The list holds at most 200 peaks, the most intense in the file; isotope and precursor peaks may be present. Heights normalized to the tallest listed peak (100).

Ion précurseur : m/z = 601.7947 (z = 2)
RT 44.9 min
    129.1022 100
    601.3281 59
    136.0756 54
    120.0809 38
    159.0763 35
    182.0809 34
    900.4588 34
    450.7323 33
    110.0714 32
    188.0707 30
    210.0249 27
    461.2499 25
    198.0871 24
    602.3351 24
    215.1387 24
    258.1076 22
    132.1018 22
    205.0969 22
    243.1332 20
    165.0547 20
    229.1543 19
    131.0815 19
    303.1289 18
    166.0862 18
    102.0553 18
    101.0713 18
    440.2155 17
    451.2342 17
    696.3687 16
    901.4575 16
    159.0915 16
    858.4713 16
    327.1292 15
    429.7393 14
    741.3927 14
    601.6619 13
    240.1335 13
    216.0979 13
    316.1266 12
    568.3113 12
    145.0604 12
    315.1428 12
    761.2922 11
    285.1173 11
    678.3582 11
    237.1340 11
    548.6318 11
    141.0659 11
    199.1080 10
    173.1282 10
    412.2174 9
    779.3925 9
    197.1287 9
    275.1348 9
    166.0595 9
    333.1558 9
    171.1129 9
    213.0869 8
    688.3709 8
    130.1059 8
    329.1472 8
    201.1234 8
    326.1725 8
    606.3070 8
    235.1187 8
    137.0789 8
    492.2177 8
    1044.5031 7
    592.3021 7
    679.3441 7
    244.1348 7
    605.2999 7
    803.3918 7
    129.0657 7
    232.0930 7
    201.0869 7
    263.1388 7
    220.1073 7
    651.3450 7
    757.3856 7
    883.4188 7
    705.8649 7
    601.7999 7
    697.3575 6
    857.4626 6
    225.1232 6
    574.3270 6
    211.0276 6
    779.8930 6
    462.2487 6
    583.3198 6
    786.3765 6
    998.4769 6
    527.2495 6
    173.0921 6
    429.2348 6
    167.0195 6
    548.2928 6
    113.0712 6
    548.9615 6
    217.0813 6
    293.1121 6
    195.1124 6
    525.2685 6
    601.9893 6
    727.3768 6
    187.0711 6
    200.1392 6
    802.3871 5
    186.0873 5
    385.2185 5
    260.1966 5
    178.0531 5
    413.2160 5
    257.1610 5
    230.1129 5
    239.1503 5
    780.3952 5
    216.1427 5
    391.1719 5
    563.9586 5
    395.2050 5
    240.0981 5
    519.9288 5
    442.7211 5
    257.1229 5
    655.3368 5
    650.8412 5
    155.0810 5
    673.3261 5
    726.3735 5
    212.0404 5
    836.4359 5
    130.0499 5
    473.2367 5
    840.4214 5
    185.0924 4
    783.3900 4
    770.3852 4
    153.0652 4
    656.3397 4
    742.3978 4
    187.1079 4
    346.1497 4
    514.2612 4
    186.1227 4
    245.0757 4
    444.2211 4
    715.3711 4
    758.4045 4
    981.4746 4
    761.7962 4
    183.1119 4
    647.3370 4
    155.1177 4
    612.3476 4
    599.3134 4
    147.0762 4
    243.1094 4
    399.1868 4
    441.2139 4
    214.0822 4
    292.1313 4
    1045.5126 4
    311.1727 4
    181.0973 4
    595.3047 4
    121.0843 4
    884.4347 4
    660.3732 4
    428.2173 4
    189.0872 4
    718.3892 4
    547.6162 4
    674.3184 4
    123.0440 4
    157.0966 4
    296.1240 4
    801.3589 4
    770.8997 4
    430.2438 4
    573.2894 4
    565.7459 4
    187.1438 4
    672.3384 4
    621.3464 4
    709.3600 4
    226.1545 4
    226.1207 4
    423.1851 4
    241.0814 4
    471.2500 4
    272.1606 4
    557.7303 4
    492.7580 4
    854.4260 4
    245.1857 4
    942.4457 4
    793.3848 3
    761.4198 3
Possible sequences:
1. ASGSPDNIKQW (confidence 0.99)
PTMs: none; Molecular formula: C52H79N15O18; Calculated monoisotopic mass: 1201.5728 Da; Precursor error: +1.7 ppm; Bond coverage: 8 of 10; Measured neutral mass: 1201.575 Da
Interpreted peaks: immonium Q 101.07 | a2 131.08 | b2-H2O 141.07 | b2 159.08 | immonium W 159.09 | b3-H2O 198.09 | y1 205.10 | internal-SGS-H2O 214.08 | b3 216.10 | internal-SGS 232.09 | a4 275.13 | b4-H2O 285.12 | b4 303.13 | y2-H2O 315.14 | y2-NH3 316.13 | internal-PDN 327.13 | internal-SGSP 329.15 | y2 333.16 | internal-PDNI 440.22 | y3-NH3 444.22 | y7²⁺ 450.73 | y7²⁺ 13C 451.23 | y3 461.25 | y3 13C 462.25 | internal-PDNIK 568.31 | y4 574.33 | y5 688.37 | internal-PDNIKQ 696.37 | y6-NH3 786.38 | y7-NH3 883.42 | y7 900.46 | y7 13C 901.46 | b10 998.48 | y9 1044.50 | y9 13C 1045.51

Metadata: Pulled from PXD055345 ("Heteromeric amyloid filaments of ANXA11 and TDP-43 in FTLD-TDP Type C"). This one is from Homo sapiens. The sample: material: prefrontal cortex, sarkosyl-insoluble filament extract; clinical group: FTLD-TDP type C; extract: sarkosyl-insoluble, chymotrypsin digest; fraction: 1. Protease: chymotrypsin. Measured on Q Exactive Plus (HCD).